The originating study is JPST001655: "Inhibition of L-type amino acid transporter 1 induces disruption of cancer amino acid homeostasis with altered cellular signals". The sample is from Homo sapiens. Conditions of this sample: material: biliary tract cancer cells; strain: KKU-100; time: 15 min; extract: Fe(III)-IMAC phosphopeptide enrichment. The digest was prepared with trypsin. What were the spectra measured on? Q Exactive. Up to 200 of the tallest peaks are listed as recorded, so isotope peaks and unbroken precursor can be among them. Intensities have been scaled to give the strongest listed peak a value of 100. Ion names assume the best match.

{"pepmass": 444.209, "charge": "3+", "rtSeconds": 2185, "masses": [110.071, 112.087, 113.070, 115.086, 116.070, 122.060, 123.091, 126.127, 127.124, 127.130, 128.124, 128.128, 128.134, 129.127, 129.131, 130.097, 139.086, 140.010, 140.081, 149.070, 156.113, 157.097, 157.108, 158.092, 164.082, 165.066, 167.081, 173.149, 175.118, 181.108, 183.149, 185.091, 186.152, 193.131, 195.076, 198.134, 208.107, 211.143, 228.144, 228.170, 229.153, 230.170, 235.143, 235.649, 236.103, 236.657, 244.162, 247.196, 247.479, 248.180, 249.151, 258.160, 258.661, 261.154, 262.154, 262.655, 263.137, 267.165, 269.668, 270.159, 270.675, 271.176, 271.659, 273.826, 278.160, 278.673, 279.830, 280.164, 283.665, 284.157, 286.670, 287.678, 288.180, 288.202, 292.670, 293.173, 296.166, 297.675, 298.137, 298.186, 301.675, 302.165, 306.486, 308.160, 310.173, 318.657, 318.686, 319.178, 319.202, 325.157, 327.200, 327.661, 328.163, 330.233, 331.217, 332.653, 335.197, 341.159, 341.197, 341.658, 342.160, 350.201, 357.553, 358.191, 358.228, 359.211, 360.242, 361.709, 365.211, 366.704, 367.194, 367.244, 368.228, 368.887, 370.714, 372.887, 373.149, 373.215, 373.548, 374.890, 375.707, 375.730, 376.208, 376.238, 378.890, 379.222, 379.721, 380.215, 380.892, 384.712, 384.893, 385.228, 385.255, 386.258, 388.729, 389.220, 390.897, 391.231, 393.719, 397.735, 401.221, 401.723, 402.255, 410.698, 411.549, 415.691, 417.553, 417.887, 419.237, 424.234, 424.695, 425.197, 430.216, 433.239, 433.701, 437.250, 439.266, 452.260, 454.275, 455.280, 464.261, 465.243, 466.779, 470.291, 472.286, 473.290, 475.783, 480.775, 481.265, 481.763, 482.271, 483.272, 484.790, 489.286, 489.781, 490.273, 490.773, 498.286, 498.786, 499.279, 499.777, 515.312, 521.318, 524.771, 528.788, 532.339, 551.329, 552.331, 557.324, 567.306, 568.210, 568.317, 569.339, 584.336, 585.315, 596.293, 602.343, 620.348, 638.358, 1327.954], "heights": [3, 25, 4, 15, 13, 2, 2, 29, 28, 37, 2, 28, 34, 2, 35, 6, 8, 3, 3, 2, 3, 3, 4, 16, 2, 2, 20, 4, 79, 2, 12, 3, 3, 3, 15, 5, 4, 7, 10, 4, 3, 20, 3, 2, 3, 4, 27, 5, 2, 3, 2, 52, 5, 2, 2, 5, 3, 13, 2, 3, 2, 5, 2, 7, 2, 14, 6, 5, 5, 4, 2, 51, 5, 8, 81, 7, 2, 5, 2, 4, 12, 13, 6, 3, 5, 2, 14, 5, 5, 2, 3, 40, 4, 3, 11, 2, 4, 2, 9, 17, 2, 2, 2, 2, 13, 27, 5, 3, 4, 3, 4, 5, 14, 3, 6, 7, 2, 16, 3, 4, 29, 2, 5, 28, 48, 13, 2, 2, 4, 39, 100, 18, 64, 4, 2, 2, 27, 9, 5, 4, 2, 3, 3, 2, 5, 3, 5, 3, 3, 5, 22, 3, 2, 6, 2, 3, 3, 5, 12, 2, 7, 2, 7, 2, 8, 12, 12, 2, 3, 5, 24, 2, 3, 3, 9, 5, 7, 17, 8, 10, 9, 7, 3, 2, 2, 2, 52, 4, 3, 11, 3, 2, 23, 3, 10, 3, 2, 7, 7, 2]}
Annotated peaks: 175.118 = y1, 288.202 = y2, 385.255 = y3, 193.131 = y3(2+), 325.157 = y5(2+), 359.211 = b1, 515.312 = b2, 258.160 = b2(2+), 341.658 = b3(2+), 157.108 = y1-H2O, 158.092 = y1-NH3, 271.176 = y2-NH3, 367.244 = y3-H2O, 368.228 = y3-NH3, 454.275 = y4-H3PO4, 551.329 = y5-H3PO4, 498.286 = b2-NH3, 249.151 = b2-H2O(2+), 584.336 = b3-H3PO4, 292.670 = b3-H3PO4(2+), 332.653 = b3-H2O(2+), 341.197 = b4-H3PO4(2+), 424.695 = b5-H3PO4(2+), 331.217 = a1, 411.549 = parent-H3PO4(3+), 112.087 = imm R-NH3, 230.170 = whole tag, 126.127 = reporter ion, 127.124 = reporter ion, 127.130 = reporter ion, 128.124 = reporter ion, 128.128 = reporter ion, 128.134 = reporter ion, 129.127 = reporter ion, 129.131 = reporter ion, 258.661 = b2(2+)+i, 293.173 = b3-H3PO4(2+)+i, 342.160 = b3(2+)+i, 386.258 = y3+i, 425.197 = b5-H3PO4(2+)+i, 455.280 = y4-H3PO4+i, 552.331 = y5-H3PO4+i
Call: [TMT6plex]-ERS[Phospho]PS[Phospho]PLR
Confidence: 0.99
Calculated mass: 1329.6046 Da | Intensity explained: 40% | Bonds covered: 6 of 7 | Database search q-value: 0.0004 | Source protein: Calcium-regulated heat-stable protein 1 (CARHSP1, Q9Y2V2) | Protein positions: 28-35 | Protein's organism: Homo sapiens | Precursor neutral mass: 1329.605 Da